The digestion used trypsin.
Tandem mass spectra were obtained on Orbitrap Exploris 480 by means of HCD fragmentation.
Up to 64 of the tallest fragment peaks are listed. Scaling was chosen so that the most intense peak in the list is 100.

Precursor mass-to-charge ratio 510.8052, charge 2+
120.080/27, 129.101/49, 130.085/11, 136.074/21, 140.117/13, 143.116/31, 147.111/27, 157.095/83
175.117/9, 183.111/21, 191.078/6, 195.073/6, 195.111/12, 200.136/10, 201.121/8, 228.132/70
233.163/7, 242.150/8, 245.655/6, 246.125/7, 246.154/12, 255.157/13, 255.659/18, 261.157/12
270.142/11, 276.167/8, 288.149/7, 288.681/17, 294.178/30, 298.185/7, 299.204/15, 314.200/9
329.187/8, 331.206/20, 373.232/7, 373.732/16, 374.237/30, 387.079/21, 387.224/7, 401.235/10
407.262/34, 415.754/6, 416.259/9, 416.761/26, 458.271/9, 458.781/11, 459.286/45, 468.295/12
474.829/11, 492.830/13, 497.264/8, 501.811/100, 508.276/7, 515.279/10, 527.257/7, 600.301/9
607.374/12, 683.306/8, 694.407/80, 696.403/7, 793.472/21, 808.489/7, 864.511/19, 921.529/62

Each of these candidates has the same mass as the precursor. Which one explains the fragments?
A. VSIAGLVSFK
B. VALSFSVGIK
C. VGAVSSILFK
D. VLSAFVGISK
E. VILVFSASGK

C, VGAVSSILFK.

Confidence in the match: probable, 90%
Fragment assignments: 120.080 F immonium; 129.101 a2; 130.085 y1-NH3; 147.111 y1; 157.095 b2; 183.111 int(SI-H2O); 200.136 a3; 201.121 int(SI); 228.132 b3; 233.163 int(LF-CO); 261.157 int(LF); 276.167 y2-H2O; 294.178 y2; 374.237 int(ILF); 401.235 int(SSIL); 407.262 y3; 607.374 y5; 694.407 y6; 793.472 y7; 864.511 y8; 921.529 y9